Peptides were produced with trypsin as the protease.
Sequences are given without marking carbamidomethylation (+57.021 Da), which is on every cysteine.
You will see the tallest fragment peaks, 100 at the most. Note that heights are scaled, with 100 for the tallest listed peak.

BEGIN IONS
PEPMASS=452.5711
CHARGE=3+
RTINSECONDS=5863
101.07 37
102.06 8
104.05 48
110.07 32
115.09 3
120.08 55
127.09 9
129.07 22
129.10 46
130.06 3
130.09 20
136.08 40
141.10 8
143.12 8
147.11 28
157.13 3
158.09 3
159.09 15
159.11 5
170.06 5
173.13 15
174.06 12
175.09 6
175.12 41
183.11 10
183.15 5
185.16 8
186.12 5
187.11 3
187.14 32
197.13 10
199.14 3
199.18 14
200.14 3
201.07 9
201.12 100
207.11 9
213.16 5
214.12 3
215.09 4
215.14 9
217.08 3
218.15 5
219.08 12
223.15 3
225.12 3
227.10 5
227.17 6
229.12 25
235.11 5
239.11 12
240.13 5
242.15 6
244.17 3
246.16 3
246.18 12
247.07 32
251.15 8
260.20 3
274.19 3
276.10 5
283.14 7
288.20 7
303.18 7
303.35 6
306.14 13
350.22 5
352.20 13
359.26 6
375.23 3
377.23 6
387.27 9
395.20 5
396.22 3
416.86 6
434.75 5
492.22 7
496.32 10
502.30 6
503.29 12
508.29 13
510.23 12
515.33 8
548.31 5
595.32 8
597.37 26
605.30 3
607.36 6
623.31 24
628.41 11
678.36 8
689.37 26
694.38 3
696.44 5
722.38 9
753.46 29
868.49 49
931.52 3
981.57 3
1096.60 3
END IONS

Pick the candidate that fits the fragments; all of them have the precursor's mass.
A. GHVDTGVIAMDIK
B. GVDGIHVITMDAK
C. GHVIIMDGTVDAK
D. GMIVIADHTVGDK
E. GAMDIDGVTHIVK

GAMDIDGVTHIVK, option E. Compare the matched b and y ions: 4 for A, 5 for B, 3 for C, 2 for D and 14 for E.

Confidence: 99%
Assignments: [(101.07, "a2"), (104.05, "immonium M"), (110.07, "immonium H"), (129.07, "b2"), (129.10, "y1-H2O"), (130.09, "y1-NH3"), (147.11, "y1"), (246.18, "y2"), (350.22, "int. HIV"), (352.20, "int. THI"), (359.26, "y3"), (377.23, "y7++"), (395.20, "int. GVTH"), (434.75, "y8++"), (496.32, "y4"), (597.37, "y5"), (605.30, "b12++"), (678.36, "precursor++"), (696.44, "y6"), (753.46, "y7"), (868.49, "y8"), (981.57, "y9"), (1096.60, "y10")]